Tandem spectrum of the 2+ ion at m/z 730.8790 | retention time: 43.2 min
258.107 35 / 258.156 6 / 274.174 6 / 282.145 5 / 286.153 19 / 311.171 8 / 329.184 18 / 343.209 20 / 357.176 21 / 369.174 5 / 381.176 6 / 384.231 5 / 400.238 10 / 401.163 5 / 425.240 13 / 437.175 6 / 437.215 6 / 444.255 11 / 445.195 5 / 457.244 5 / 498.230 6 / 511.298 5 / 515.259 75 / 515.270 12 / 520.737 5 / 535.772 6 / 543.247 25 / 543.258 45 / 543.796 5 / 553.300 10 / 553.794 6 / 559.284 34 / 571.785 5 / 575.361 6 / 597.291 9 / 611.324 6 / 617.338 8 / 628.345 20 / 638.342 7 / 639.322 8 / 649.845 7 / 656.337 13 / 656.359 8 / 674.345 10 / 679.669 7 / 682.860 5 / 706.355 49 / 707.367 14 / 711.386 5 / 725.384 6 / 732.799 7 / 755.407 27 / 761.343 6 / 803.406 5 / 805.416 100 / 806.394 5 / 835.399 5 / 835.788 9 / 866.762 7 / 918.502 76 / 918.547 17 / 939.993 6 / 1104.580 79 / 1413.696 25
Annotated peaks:
- 343.209: y3+ +PAR
- 444.255: y4+ +T
- 559.284: y5+ +D
- 706.355: y6+ +F
- 805.416: y7+ +V
- 918.502: y8+ +I
- 1104.580: y9+ +W
- 258.107: b3+ +GEA
- 357.176: b4+ +V
- 543.258: b5+ +W
- 656.337: b6+ +I
- 755.407: b7+ +V
- 543.796: y9-H2O++
- 515.259: a5+
- 628.345: a6+
- 286.153: VW internal
Best match: GEAVWIVFDTPAR (very high)
Calculated monoisotopic mass: 1459.7460 Da
Matched intensity: 62%
Bond coverage: 8 of 12
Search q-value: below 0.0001
Residues the ladder does not order: G1-A3, P11-R13

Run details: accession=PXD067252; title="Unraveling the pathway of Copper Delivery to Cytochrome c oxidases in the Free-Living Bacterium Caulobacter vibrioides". The specimen is from Caulobacter vibrioides NA1000. Experimental condition: strain: NA1000; material: whole cells. The protease here was trypsin. Spectra from timsTOF Pro.